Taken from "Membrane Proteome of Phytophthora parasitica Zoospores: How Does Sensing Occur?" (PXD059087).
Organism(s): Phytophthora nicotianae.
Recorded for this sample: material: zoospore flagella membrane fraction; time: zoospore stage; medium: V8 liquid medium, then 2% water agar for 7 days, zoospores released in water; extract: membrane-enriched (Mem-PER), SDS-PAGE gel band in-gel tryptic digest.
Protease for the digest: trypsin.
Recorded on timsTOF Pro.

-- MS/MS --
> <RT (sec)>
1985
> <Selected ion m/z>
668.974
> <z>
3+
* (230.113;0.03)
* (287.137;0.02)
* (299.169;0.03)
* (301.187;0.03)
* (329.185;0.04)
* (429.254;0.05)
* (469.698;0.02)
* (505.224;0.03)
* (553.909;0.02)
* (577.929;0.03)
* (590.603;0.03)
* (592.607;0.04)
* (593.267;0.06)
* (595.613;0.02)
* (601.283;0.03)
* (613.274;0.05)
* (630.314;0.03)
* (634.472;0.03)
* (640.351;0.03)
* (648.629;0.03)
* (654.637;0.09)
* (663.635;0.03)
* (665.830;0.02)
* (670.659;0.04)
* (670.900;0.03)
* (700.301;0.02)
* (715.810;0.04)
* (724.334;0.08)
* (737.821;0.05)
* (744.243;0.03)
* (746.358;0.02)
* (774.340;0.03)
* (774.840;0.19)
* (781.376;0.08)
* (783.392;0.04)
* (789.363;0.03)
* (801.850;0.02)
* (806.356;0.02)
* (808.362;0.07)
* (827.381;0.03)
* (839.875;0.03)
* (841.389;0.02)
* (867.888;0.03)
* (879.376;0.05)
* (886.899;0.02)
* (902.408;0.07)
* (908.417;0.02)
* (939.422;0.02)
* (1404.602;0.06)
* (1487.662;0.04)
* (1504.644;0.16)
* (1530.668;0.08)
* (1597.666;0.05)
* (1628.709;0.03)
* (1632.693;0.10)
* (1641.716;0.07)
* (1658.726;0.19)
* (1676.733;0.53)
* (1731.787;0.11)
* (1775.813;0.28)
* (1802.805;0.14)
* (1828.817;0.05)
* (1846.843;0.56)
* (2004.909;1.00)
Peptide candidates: none found
Neutral mass: 2003.900 Da